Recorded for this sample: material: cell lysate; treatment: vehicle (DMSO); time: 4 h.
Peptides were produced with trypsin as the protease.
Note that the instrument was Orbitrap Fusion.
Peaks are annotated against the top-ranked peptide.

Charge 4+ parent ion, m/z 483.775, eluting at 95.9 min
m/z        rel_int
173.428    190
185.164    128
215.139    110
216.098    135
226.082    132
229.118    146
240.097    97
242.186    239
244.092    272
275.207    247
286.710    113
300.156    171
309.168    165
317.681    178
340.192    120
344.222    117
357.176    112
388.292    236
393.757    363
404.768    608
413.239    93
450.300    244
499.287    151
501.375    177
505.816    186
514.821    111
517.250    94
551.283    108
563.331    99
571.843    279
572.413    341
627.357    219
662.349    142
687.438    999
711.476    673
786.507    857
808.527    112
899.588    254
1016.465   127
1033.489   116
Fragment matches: 687.44: y6 | 786.51: y7 | 393.76: y7^2 | 572.41: y5 | 571.84: y10^2 | 244.09: int. NE | 899.59: y8 | 275.21: y2 | 450.30: y8^2 | 242.19: b2 | 388.29: y3 | 627.36: y11-NH3^2 | 505.82: y9-H2O^2 | 501.38: y4 | 300.16: int. DAL | 499.29: b4 | 662.35: b5 | 216.10: int. NE-CO | 226.08: int. NE-H2O | 1016.47: b8-NH3 | 344.22: y6^2 | 1033.49: b8 | 286.71: y5^2 | 357.18: int. NEI | 514.82: y9^2 | 563.33: y10-NH3^2 | 517.25: b8^2 | 413.24: int. DALI
Proposed peptide: LKEQYQNEIVDALIKK
Assignment confidence: 99%
Molecular formula: C87H146N22O27
Theoretical neutral mass: 1931.0728 Da
Intensity explained: 72%
Protein: Large ribosomal subunit protein uL5 (rplE, C0CVH4)
Location: 4-19
Organism: [Clostridium] asparagiforme
Order taken from the database: L1-K2, E3-Q4